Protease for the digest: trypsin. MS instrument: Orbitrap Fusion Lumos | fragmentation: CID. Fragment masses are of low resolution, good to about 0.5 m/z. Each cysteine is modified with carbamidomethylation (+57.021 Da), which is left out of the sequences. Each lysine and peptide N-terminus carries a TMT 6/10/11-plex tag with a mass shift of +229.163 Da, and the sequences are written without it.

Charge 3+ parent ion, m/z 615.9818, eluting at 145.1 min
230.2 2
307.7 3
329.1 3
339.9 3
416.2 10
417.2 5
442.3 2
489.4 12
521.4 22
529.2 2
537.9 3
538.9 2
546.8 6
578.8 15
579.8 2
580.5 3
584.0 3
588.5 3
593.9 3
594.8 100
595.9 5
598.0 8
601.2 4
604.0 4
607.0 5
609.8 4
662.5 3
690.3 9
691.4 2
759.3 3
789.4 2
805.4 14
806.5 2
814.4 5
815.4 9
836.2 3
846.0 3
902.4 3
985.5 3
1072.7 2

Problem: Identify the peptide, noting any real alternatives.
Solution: VVFDDTFDRSM(+15.99)LR
Confidence in the match: very high
Runners-up: nothing close

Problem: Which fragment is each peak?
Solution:
| m/z | ion |
|---|---|
| 329.1 | b1 |
| 339.9 | y5++ |
| 521.4 | y8++ |
| 578.8 | y9++ |
| 690.3 | b4 |
| 691.4 | b4 isotope |
| 759.3 | y12++ |
| 805.4 | b5 |
| 806.5 | b5 isotope |

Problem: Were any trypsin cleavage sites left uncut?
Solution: 1 missed, following R9.

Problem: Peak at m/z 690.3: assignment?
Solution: The ion observed at m/z 690.3 is b4. It represents the first 4 residues (VVFD), charge 1+.